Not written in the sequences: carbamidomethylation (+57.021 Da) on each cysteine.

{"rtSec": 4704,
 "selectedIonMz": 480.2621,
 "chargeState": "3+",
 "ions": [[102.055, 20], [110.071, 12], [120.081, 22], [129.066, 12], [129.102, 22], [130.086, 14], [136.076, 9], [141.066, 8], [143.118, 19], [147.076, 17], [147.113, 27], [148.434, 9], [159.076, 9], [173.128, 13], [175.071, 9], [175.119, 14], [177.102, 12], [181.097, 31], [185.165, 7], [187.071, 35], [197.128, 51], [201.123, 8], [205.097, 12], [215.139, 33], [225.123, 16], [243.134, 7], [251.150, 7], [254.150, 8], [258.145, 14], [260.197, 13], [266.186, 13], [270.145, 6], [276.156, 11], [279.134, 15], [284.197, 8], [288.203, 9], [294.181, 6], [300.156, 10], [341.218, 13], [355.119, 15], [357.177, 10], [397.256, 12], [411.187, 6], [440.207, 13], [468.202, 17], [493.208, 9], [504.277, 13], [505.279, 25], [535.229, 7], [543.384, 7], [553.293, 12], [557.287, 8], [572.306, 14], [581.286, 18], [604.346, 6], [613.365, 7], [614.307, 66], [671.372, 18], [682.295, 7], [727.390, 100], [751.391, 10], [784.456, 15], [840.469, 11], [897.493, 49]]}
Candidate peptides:
#1 ELGELGILGCHLK, probability 0.99
Backbone bonds with an ion: 10 of 12
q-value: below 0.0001
Measured neutral mass: 1437.764 Da
Order taken from the database: E1-L2, E4-L5
Peaks accounted for:
- 102.06: a1
- 110.07: H immonium
- 129.10: y1-H2O
- 130.09: y1-NH3
- 147.11: y1
- 215.14: a2
- 225.12: b2-H2O
- 243.13: b2
- 260.20: y2
- 284.20: int(LGI)
- 300.16: b3
- 341.22: int(GILG)
- 355.12: int(GCH)
- 357.18: int(GELG)
- 397.26: y3
- 411.19: b4-H2O
- 468.20: int(LGCH)
- 557.29: y4
- 614.31: y5
- 727.39: y6
- 840.47: y7
- 897.49: y8

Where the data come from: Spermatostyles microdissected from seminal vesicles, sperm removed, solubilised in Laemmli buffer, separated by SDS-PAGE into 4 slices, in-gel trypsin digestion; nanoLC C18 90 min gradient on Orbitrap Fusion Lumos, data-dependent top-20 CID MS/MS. Sample details: organism: Cuerna striata; material: spermatostyles (pooled from several males); extract: SDS-PAGE gel slice, in-gel tryptic digest; fraction: gel slice 3. The peptides come from proteins digested with trypsin. The data come from Orbitrap Fusion Lumos.